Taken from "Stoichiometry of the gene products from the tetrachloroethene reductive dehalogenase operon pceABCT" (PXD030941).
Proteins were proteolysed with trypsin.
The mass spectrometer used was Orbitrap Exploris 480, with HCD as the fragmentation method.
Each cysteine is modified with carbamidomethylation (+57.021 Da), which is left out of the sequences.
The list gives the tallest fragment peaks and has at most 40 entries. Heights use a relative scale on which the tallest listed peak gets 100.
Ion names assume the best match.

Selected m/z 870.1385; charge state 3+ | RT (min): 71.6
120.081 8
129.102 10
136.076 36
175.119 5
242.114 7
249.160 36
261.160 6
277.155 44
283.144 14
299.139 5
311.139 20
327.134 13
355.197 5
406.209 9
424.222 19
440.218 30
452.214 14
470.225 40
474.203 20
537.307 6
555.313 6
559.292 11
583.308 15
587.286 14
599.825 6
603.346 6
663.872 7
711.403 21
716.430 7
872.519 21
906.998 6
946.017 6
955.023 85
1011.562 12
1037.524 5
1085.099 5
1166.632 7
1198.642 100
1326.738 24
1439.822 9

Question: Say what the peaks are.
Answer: y_1 +R = 175.12, y_5 = 603.35, y_6 +I = 716.43, y_8 +GV = 872.52, y_11 +PND = 1198.64, y_11++ = 599.83, y_12 +K = 1326.74, y_12++ = 663.87, y_13 +I = 1439.82, y_18++ = 955.02, y_19++ +L = 1011.56, y_20++ +F = 1085.10, y_21++ +Y = 1166.63, b_2 +IY = 277.16, b_3 +Y = 440.22, b_4 +F = 587.29, y_13-H2O++ = 711.40, y_18-H2O++ = 946.02, a_2 = 249.16, a_4 = 559.29, internal PGS = 242.11, internal FL = 261.16, internal YF-CO = 283.14, internal YY-CO = 299.14, internal YF = 311.14, internal YY = 327.13, internal LPGS = 355.20, internal YFL = 424.22, internal PGSLD = 470.23, internal YYF = 474.20, internal PGSLDI = 583.31, immonium F = 120.08, immonium Y = 136.08

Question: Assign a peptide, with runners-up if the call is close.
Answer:
1. IYYFLPGSLDIKPNDGVIVETVR, probability 99%

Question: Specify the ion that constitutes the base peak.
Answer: The ion y_11 accounts for m/z 1198.642: the last 11 residues (PNDGVIVETVR), charge 1+.

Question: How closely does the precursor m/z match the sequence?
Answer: The calculated m/z equals 870.1389; accordingly, the error equals -0.4 ppm.

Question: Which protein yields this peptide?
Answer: Stage 0 sporulation protein (GQ588_00860, A0A857DET4), residues 15 to 37.

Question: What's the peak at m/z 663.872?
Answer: The signal at m/z 663.872 corresponds to y_12++, namely the last 12 residues (KPNDGVIVETVR), charge 2+.